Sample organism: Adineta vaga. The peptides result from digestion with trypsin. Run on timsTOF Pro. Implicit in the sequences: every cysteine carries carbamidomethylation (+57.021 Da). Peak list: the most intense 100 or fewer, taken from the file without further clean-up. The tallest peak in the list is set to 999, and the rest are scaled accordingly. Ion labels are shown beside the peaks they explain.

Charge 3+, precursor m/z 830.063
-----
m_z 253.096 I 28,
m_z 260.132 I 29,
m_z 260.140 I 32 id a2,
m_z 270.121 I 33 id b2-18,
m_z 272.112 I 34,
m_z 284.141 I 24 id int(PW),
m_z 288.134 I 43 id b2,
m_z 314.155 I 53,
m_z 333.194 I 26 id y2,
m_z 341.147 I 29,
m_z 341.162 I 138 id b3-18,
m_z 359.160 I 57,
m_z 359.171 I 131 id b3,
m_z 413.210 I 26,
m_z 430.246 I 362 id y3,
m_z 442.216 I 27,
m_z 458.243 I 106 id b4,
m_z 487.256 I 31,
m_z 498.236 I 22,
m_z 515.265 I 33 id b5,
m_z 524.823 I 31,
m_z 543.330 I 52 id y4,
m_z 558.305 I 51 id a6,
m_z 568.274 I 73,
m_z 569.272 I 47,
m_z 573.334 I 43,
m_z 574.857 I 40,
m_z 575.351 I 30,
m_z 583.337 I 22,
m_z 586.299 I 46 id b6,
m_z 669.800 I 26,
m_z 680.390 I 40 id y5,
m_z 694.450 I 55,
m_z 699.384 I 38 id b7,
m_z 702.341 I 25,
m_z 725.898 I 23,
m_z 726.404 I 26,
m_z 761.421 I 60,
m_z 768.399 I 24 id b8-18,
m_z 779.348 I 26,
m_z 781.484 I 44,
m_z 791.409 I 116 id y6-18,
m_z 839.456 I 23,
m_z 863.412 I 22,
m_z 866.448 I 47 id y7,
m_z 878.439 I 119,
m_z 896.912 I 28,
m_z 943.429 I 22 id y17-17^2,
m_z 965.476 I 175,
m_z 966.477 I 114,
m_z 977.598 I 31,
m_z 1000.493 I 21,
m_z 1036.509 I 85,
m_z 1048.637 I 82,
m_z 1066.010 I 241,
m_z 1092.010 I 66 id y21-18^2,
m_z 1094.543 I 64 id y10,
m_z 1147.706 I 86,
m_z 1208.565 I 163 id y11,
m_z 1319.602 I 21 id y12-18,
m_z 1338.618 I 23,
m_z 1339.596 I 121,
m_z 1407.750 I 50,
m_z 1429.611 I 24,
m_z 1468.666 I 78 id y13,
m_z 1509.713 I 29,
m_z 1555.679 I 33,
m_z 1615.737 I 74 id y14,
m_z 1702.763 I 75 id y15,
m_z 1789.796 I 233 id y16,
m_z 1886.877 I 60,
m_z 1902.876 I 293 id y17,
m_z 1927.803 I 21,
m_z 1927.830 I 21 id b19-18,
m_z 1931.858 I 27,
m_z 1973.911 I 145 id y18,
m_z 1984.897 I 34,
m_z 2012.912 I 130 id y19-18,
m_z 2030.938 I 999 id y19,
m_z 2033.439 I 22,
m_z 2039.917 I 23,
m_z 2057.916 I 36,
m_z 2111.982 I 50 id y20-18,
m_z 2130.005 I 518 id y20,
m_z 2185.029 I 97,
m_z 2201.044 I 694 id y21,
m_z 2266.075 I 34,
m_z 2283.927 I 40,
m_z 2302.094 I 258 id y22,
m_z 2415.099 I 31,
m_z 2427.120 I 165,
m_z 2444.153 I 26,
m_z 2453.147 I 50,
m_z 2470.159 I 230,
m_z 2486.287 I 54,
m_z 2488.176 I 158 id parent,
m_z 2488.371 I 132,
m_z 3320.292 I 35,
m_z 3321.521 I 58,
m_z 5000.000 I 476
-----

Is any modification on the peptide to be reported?
None.

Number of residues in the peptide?
The peptide is 23 residues long.

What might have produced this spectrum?
WTAVGALSSFMENGGNGEHLPWK, probability 99%

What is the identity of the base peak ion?
m/z 2030.938 is identified as y19, representing the last 19 residues (GALSSFMENGGNGEHLPWK), charge 1+.

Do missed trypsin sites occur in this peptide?
No missed sites.